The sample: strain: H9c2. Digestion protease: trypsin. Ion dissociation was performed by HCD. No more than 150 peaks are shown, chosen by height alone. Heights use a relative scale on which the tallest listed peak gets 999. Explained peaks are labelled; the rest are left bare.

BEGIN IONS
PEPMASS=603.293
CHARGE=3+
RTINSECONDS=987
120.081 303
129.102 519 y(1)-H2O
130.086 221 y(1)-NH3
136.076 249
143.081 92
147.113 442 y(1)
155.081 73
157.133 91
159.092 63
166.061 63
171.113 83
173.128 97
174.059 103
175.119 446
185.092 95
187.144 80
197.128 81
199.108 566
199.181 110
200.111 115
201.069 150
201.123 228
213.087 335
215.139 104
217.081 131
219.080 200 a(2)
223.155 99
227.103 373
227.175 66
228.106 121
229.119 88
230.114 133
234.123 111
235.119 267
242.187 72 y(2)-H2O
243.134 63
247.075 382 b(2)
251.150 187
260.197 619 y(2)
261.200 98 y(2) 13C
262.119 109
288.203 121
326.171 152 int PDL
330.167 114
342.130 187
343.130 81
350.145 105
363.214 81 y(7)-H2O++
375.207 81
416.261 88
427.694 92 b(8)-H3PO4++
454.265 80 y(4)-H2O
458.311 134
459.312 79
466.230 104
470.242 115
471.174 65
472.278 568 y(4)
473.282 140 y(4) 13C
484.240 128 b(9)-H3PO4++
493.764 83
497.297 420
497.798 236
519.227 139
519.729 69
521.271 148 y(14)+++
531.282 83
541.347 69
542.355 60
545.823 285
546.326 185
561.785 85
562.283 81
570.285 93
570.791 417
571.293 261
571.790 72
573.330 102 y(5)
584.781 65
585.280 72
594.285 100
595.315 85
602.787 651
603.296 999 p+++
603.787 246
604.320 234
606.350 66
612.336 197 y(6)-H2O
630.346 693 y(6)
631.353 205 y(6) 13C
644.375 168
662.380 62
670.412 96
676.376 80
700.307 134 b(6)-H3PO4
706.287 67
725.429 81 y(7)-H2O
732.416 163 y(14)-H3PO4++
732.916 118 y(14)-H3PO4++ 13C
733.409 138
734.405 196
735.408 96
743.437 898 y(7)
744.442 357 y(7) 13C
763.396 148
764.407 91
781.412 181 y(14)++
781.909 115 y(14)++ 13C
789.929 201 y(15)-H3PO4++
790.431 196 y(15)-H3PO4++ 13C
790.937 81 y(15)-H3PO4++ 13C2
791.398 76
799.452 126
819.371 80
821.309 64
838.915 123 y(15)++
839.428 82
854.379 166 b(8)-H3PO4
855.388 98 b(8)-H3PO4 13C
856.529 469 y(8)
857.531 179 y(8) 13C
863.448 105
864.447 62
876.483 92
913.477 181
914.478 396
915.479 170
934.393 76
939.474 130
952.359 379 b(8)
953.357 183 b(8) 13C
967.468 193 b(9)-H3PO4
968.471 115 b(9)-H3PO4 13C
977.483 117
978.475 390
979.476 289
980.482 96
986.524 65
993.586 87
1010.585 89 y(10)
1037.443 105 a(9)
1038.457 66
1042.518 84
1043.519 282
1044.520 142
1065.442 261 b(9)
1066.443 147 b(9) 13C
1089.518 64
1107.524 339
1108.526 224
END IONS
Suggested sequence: MDIDRS(+79.97)PGLLGTPDLK - highly likely
PTMs: phosphorylation on S6 | Chemical formula: C74H127N20O28PS | Calculated monoisotopic mass: 1806.8587 Da | Explained intensity: 42%